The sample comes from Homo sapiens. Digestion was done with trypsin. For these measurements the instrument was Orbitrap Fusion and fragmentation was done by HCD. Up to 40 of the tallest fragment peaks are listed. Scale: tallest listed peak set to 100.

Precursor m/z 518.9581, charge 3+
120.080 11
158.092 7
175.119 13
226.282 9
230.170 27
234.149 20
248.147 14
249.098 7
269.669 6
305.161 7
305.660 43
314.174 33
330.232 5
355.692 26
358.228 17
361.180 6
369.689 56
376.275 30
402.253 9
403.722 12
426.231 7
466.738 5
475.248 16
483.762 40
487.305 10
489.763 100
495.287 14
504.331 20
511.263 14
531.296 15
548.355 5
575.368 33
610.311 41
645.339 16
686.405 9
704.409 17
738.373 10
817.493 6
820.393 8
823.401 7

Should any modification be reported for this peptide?
Yes. Modification(s): a TMT 6/10/11-plex tag on the N-terminus and a TMT 6/10/11-plex tag on K9.

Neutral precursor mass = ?
It is 1553.852 Da, since (m/z − 1.00728) × 3 gives that value.

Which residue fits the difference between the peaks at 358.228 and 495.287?
With a residue mass of 137.059, histidine (H) matches the gap of 137.059.

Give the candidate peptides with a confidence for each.
[TMT6plex]-QHDQLEAQK[TMT6plex]
P(correct): 99%
Competing matches: none

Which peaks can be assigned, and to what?
376.275 (y1), 504.331 (y2), 575.368 (y3), 704.409 (y4), 817.493 (y5), 358.228 (b1), 495.287 (b2), 248.147 (b2^2), 610.311 (b3), 305.660 (b3^2), 738.373 (b4), 369.689 (b4^2), 426.231 (b5^2), 487.305 (y2-NH3), 686.405 (y4-H2O), 361.180 (b4-NH3^2), 330.232 (a1), 230.170 (tag ion)

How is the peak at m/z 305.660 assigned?
The peak at m/z 305.660 belongs to b3^2, i.e. the first 3 residues (QHD), charge 2+.